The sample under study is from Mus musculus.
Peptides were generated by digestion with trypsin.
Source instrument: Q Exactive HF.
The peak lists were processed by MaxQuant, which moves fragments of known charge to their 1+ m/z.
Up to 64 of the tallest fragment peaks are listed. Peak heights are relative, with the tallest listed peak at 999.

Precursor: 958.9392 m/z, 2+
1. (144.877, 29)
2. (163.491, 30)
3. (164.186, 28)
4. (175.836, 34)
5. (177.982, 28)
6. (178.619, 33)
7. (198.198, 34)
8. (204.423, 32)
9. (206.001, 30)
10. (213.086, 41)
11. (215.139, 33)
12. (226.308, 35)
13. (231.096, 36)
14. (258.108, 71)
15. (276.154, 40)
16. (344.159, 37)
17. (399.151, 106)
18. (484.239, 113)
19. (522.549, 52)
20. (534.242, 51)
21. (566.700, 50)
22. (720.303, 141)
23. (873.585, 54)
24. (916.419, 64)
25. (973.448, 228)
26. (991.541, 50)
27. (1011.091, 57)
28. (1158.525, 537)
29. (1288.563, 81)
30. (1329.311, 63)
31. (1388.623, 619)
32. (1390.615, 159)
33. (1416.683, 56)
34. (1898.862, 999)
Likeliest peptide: QETGITEGQGPVGEEEEK (highly likely)
Elemental formula: C78H125N21O35
Monoisotopic mass: 1915.8647 Da
Precursor error: -0.4 ppm
Cleavages seen: 8 of 17
Organism: Mus musculus
Measured neutral mass: 1915.864 Da
Order not fixed by the main ion series: Q1-E2, T3-I5, T6-E7, G8-Q9, P11-V12, G13-E14, E17-K18
Matched peaks: 213.086 -> internal ET-H2O, 215.139 -> internal IT, 231.096 -> internal ET, 258.108 -> b2, 276.154 -> y2, 399.151 -> b4-NH3, 534.242 -> y4, 720.303 -> y6, 916.419 -> y8, 973.448 -> y9, 1158.525 -> y11, 1388.623 -> y13